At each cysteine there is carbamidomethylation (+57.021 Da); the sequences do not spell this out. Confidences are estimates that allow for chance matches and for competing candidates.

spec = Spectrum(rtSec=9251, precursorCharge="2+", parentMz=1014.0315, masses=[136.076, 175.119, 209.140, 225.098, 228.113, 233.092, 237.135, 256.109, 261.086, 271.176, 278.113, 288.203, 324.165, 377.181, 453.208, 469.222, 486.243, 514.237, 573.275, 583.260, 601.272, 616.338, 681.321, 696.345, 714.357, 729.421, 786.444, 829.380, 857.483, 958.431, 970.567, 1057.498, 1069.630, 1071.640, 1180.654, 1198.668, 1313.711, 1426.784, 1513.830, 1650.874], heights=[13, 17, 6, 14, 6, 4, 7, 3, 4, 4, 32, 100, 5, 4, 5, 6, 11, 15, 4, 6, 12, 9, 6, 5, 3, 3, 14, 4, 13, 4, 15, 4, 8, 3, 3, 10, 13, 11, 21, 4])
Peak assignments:
  175.119 y(1) +R
  288.203 y(2) +I
  616.338 y(6)
  729.421 y(7) +I
  786.444 y(8) +G
  857.483 y(9) +A
  970.567 y(10) +L
  1069.630 y(11) +V
  1198.668 y(12) +E
  1313.711 y(13) +D
  1426.784 y(14) +L
  1513.830 y(15) +S
  1650.874 y(16) +H
  278.113 b(2) +YN
  377.181 b(3) +V
  514.237 b(4) +H
  601.272 b(5) +S
  714.357 b(6) +L
  829.380 b(7) +D
  958.431 b(8) +E
  1057.498 b(9) +V
  271.176 y(2)-NH3
  1180.654 y(12)-H2O
  261.086 b(2)-NH3
  583.260 b(5)-H2O
  696.345 b(6)-H2O
  486.243 a(4)
  573.275 a(5)
  209.140 internal VH-CO
  225.098 internal HS
  237.135 internal VH
  324.165 internal VHS
  453.208 internal HSLD
  136.076 immonium Y
Assignment: YNVHSLDEVLAGIGVGDIR
Reliability: confident
Competing matches: none
Modified residues: none | Elemental formula: C89H143N25O29 | Calculated mass: 2026.0484 Da | Cleavages seen: 14 of 18 | Taxon: Proteus mirabilis

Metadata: Species listed for the study: Candida albicans and Proteus mirabilis HI4320. Sample conditions: strain: HI4320; medium: KBM cell culture medium; treatment: none (unconditioned medium); time: 5 h. The protein sample was treated with trypsin for digestion. The instrument was Q Exactive HF.